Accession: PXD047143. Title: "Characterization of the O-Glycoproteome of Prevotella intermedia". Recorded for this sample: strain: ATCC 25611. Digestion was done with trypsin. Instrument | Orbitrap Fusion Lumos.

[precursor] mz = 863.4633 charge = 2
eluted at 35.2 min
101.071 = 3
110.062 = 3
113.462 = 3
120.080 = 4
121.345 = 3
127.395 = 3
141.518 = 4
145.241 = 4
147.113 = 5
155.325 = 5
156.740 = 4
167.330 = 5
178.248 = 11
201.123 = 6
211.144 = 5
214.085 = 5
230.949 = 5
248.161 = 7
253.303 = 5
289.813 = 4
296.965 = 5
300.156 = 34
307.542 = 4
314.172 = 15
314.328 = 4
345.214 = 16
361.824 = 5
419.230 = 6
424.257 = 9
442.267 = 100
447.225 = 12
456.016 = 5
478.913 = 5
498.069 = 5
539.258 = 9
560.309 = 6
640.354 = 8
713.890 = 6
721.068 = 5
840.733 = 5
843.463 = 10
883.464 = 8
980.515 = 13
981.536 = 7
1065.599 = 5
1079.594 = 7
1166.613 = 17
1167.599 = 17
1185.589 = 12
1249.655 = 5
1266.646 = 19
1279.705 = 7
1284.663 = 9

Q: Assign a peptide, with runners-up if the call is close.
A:
1. ADLFISVHTNSVPPTK - 99%

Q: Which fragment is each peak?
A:
120.080  immonium F
147.113  y1
201.123  internal IS
248.161  y2
300.156  b3
345.214  y3
419.230  a4
424.257  y4-H2O
442.267  y4
447.225  b4
560.309  b5
640.354  y12 2+
713.890  y13 2+
843.463  y8
883.464  b8
980.515  y9
1079.594  y10
1166.613  y11
1185.589  b11
1266.646  b12-H2O
1279.705  y12
1284.663  b12

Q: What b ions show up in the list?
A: b3, b4, b5, b8, b11 and b12.

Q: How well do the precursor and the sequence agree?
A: The calculated m/z is 863.4621, so the error is +1.3 ppm.